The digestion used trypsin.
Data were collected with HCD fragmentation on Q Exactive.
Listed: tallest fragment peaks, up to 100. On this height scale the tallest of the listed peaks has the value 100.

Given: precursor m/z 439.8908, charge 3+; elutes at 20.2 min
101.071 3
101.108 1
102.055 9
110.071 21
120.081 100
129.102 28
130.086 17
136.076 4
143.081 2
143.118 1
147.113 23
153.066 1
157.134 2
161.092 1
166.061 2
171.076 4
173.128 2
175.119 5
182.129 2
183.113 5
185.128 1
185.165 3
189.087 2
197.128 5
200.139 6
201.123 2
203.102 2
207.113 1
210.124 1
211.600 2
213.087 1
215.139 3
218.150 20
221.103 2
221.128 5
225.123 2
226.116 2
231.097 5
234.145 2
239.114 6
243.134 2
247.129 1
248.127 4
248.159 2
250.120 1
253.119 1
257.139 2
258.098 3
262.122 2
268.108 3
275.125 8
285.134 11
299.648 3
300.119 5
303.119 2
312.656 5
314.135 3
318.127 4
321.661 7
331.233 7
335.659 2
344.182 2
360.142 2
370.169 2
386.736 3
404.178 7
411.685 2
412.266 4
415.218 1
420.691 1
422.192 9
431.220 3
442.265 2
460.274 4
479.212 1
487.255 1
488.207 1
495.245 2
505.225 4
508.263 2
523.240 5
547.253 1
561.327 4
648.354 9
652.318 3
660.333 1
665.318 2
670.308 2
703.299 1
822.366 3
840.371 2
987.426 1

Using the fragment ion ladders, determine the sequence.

The precursor ion at m/z 439.8908 carries charge 3+, so its neutral mass is 1316.651 Da.

We read the y series from the C-terminus, starting from water plus a proton (19.018):
y1 147.113: +128.095 = K
y2 218.150: +71.037 = A
y3 331.233: +113.083 = L/I
y4 460.274: +129.041 = E
y5 561.327: +101.053 = T
y6 648.354: +87.027 = S
The whole peptide (MH+) lies 669.30 above the last y ion, matching unidentified residues

b series, reading in from the N-terminus, initial value a proton (1.007):
b2 285.134: +284.127 = a gap that could be F + H
b3 422.192: +137.058 = H
b4 523.240: +101.048 = T
b5 670.308: +147.068 = F
b ion 987.426: +317.118 = a gap that could be M + W
Difference between MH+ less water and the last b ion: 312.22 = perhaps R + R

Partial sequence: [284.127]HTFSTELAK. Each L may be isoleucine.

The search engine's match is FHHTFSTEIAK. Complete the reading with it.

284.127: FH, 284.127 by calculation
Its calculated mass is 1316.651 Da, and the precursor gives 1316.651.

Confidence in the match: 99%
Peaks accounted for: 147.113 y1; 218.150 y2; 331.233 y3; 460.274 y4; 561.327 y5; 648.354 y6; 285.134 b2; 422.192 b3; 211.600 b3++; 523.240 b4; 262.122 b4++; 670.308 b5; 335.659 b5++; 987.426 b8; 129.102 y1-H2O; 130.086 y1-NH3; 200.139 y2-H2O; 201.123 y2-NH3; 442.265 y4-H2O; 508.263 y9-H2O++; 404.178 b3-H2O; 505.225 b4-H2O; 253.119 b4-H2O++; 370.169 b6-H2O++; 840.371 b7-H2O; 420.691 b7-H2O++; 257.139 a2; 495.245 a4; 157.134 int(IA-CO); 161.092 int(ST-CO); 171.076 int(ST-H2O); 185.128 int(IA); 189.087 int(ST); 203.102 int(TE-CO); 213.087 int(TE-H2O); 215.139 int(EI-CO); 221.103 int(HT-H2O); 225.123 int(EI-H2O); 231.097 int(TE); 239.114 int(HT); 243.134 int(EI); 247.129 int(HH-CO); 275.125 int(HH); 300.119 int(STE-H2O); 318.127 int(STE); 344.182 int(TEI); 415.218 int(TEIA); 101.108 K immonium; 102.055 E immonium; 110.071 H immonium; 120.081 F immonium